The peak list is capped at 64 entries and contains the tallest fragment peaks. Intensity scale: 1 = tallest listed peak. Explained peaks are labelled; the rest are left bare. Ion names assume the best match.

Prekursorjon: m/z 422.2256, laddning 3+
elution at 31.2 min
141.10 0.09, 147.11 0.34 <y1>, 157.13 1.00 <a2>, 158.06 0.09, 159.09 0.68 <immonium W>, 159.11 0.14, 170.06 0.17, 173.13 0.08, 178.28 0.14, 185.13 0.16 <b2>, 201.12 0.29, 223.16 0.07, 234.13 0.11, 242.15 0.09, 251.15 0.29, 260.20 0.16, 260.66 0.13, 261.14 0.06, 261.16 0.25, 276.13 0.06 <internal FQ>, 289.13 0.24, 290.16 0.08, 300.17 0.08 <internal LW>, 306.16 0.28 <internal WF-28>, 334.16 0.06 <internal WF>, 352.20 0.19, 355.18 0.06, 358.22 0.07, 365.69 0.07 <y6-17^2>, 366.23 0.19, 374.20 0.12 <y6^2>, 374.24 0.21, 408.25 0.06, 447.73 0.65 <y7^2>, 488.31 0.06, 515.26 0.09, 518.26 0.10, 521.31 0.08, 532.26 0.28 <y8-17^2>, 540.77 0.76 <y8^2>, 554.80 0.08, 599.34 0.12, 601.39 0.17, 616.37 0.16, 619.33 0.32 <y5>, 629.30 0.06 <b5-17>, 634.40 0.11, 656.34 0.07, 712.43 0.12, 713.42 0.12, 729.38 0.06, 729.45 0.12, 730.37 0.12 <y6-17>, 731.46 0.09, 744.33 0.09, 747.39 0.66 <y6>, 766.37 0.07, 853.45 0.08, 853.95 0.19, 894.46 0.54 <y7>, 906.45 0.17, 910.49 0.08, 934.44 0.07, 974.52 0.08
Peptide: ALWFQGRC[Carbamidomethyl]VK
Reliability: 0.99
Theoretical neutral mass: 1263.6546 Da; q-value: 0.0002; Measured neutral mass: 1263.655 Da

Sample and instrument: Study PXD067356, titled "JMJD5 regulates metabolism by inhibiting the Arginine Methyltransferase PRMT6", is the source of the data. The study's record names Homo sapiens and Mus musculus. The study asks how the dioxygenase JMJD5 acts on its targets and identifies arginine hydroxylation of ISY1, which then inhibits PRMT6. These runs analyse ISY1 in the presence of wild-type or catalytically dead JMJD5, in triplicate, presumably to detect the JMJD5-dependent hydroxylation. Conditions of this sample: genotype: JMJD5 wild type. Digest: trypsin. Fragment spectra were generated by HCD and measured on Orbitrap Fusion Lumos.